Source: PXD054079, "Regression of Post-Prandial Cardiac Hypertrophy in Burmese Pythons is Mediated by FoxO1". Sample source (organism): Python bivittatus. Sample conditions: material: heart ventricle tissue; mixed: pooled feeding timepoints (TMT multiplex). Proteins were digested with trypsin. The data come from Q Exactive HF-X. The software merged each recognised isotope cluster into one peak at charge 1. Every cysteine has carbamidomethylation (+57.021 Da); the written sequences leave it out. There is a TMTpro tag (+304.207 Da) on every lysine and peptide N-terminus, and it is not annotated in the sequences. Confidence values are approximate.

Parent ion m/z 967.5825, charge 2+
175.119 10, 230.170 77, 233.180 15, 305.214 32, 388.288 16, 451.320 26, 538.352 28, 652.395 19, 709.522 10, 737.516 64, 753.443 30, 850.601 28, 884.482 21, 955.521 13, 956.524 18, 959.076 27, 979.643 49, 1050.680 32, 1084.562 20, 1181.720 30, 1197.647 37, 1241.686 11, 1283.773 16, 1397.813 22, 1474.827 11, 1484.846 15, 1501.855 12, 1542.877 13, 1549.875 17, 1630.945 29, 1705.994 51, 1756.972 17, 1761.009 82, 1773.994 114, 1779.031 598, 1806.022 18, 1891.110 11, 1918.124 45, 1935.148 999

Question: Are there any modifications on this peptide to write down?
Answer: None.

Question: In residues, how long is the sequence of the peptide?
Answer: 9 residues in total.

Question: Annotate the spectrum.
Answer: 451.320 (y1) | 538.352 (y2) | 652.395 (y3) | 753.443 (y4) | 884.482 (y5) | 955.521 (y6) | 1084.562 (y7) | 1197.647 (y8) | 737.516 (b1) | 850.601 (b2) | 979.643 (b3) | 1050.680 (b4) | 1181.720 (b5) | 709.522 (a1) | 959.076 (p-NH3^2) | 305.214 (whole tag)

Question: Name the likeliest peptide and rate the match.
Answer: KLEAMTNSK
Estimated probability: 0.99

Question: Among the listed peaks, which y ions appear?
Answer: y1, y2, y3, y4, y5, y6, y7 and y8.

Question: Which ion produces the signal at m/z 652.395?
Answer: Identity of m/z 652.395: y3 - the last 3 residues (NSK), charge 1+.